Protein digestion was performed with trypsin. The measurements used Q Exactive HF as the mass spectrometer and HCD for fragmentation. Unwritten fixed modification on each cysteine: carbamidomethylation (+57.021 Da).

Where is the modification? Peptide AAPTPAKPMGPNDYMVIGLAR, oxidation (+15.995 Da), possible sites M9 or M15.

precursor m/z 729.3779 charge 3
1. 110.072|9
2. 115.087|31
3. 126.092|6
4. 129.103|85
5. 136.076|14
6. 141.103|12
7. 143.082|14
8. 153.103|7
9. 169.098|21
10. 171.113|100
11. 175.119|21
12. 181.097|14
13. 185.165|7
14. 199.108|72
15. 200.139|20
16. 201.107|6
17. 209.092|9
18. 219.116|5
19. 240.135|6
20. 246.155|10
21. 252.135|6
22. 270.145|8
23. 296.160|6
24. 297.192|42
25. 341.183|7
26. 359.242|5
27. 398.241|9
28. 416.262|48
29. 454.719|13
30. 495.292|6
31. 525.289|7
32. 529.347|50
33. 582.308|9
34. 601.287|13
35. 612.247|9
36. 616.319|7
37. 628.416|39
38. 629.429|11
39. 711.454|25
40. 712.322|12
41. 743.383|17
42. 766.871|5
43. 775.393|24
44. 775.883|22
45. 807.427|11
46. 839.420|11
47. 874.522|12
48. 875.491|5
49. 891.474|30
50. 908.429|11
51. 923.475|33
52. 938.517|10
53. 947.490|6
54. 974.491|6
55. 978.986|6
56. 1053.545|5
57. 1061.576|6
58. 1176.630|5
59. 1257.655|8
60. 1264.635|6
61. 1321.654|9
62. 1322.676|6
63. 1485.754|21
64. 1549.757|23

The answer is M15, corresponding to AAPTPAKPMGPNDYM[Oxidation]VIGLAR. The evidence from y8 at 938.517, y11 at 1264.635 and y12 at 1321.654 fits M15 and not M9.

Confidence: almost certain
Ion assignments:
* 115.087 = a2
* 136.076 = imm(Y)
* 143.082 = b2
* 175.119 = y1
* 240.135 = b3
* 246.155 = y2
* 252.135 = int(APT-H2O)
* 270.145 = int(APT)
* 296.160 = int(PTP)
* 297.192 = int(PAK)
* 341.183 = b4
* 359.242 = y3
* 398.241 = int(TPAK)
* 416.262 = y4
* 495.292 = int(PTPAK)
* 525.289 = int(PAKPM)
* 529.347 = y5
* 582.308 = int(PAKPMG)
* 612.247 = int(PMGPND)
* 628.416 = y6
* 711.454 = y7-CH4SO
* 766.871 = y14-NH3++
* 807.427 = y15-CH4SO++
* 839.420 = y15++
* 874.522 = y8-CH4SO
* 891.474 = y17-CH4SO++
* 923.475 = y17++
* 938.517 = y8
* 1053.545 = y9
* 1257.655 = y12-CH4SO
* 1264.635 = y11
* 1321.654 = y12
* 1485.754 = y14-CH4SO
* 1549.757 = y14